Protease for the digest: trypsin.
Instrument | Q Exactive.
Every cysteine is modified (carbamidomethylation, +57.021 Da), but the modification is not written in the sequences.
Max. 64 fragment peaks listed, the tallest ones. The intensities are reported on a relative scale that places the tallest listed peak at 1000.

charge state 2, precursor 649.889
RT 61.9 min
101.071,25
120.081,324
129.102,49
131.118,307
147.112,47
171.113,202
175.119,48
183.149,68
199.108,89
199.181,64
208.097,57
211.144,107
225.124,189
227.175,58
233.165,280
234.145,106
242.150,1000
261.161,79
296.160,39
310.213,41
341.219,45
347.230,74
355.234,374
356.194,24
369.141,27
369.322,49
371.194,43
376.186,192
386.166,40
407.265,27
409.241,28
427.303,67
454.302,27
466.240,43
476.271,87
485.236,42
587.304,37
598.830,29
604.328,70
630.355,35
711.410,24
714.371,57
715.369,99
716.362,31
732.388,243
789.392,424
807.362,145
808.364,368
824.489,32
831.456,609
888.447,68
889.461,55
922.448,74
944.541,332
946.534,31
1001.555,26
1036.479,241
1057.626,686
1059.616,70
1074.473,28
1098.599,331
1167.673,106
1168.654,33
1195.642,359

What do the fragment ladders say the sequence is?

Precursor m/z = 649.889, charge = 2+, neutral mass = 1297.763 Da.

Start at 19.018 (water plus a proton) and follow the y series from the C-terminus:
y1 147.112: +128.094 = K
y2 234.145: +87.033 = S
y3 347.230: +113.085 = L/I
y4 476.271: +129.041 = E
y5 604.328: +128.057 = Q
y6 732.388: +128.060 = Q
y7 831.456: +99.068 = V
y8 944.541: +113.085 = L/I
y9 1057.626: +113.085 = L/I
MH+ exceeds the last y ion by 241.14, corresponding to a mass that would fit L/I + Q

Reading the b ions from the N-terminus, with a proton (1.007) as the start:
b2 242.150: +241.143 = a mass that would fit L/I + Q
b3 355.234: +113.084 = L/I

From these steps alone: <241.143>LLVQQELSK. L = Leu or Ile.

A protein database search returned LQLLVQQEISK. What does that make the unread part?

Gap 241.143 -> LQ (241.143)
Its calculated mass is 1297.761 Da, and the precursor gives 1297.763.

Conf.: 99%
Fragment ions:
101.071 imm. Q
129.102 y(1)-H2O
147.112 y(1)
199.181 internal-LL-CO
225.124 b(2)-NH3
227.175 internal-LL
234.145 y(2)
242.150 b(2)
341.219 internal-LVQ
347.230 y(3)
355.234 b(3)
356.194 internal-VQQ
371.194 internal-QEI
386.166 internal-QQE
454.302 internal-QLLV
476.271 y(4)
485.236 internal-VQQE
587.304 y(5)-NH3
604.328 y(5)
714.371 y(6)-H2O
715.369 y(6)-NH3
732.388 y(6)
831.456 y(7)
944.541 y(8)
1057.626 y(9)
1167.673 y(10)-H2O
1168.654 y(10)-NH3
Looks chimeric with: TPPIVPMESGLR/2 at m/z 648.85, with y(1) 175.119, b(2) 199.108, b(3) 296.160, b(4) 409.241, y(7) 789.392, y(10) 1098.599, y(11) 1195.642